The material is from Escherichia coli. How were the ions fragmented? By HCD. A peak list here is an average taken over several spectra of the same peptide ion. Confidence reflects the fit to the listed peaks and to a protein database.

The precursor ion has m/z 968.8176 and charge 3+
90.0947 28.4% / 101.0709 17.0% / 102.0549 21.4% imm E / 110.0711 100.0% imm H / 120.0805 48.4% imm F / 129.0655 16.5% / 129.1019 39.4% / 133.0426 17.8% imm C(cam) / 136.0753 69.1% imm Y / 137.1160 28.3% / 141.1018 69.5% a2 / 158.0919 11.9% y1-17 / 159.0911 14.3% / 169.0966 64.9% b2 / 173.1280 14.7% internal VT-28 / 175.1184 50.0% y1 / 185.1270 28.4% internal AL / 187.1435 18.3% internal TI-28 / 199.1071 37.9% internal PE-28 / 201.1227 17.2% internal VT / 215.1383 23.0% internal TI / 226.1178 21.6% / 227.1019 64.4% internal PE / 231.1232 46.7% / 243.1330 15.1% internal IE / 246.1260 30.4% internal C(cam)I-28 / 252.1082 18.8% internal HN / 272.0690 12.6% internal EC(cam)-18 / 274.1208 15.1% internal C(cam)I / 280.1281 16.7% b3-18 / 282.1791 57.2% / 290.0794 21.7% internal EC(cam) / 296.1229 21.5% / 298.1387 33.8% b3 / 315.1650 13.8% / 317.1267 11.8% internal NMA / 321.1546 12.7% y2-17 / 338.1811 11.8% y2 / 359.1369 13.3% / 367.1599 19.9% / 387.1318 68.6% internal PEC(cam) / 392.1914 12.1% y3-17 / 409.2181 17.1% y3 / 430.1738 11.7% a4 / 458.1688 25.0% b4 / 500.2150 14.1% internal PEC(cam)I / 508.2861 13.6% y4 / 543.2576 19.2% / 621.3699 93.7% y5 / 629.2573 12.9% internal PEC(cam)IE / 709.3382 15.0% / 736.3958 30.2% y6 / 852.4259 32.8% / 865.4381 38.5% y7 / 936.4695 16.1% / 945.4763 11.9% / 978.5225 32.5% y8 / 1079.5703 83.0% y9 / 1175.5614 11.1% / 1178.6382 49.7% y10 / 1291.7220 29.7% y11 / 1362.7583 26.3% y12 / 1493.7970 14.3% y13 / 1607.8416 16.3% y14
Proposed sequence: APEC(cam)IEFANKHNMALVTIEDLVAYR
Probability correct: 99%
Modified residues: carbamidomethylation on C4 | Formula: C128H202N34O39S2 | Monoisotopic mass: 2903.4310 Da | Matched intensity: 77% | Cleavages seen: 17 of 24 | Protein's organism: Escherichia coli